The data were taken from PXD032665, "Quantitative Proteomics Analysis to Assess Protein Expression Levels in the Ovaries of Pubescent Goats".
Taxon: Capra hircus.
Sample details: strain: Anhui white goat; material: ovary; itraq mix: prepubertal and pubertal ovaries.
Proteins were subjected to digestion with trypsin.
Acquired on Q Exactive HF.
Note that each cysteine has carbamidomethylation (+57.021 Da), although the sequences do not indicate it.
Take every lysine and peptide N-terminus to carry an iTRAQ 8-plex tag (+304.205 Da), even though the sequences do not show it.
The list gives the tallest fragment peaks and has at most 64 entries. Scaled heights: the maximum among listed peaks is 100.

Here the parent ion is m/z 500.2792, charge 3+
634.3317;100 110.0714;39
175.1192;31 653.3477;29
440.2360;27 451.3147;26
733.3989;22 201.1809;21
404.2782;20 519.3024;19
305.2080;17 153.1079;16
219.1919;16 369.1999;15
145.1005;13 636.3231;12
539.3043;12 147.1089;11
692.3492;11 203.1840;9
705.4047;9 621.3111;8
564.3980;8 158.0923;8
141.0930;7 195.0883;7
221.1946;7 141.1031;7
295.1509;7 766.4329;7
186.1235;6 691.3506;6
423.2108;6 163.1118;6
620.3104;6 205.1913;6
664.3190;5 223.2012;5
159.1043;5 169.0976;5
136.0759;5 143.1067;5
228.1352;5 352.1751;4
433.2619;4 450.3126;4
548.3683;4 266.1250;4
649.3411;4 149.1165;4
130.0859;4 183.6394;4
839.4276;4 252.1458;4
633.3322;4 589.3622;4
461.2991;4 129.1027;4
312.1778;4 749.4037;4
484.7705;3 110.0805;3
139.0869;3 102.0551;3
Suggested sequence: VDDVINVAGHR (prob. 99%)
Modified residues: only the fixed ones
Elemental formula: C57[13C]7H107N20[15N]O20
Monoisotopic mass: 1497.8206 Da
Intensity explained: 56%
Protein: Acyl-CoA synthetase short-chain family member 3, mitochondrial (ACSS3, A0A452FSI0)
Neutral mass: 1497.816 Da
Order not shown by the fragments: none
Marked peaks:
110.07	H immonium
158.09	y1-NH3+
175.12	y1+
195.09	GH internal
228.14	IN internal
266.13	AGH internal
295.15	y2-NH3+
312.18	y2+
352.18	y3-NH3+
369.20	y3+
404.28	b1+
423.21	y4-NH3+
440.24	y4+
519.30	b2+
539.30	y5+
634.33	b3+
636.32	y6-NH3+
653.35	y6+
705.40	a4+
733.40	b4+
749.40	y7-NH3+
766.43	y7+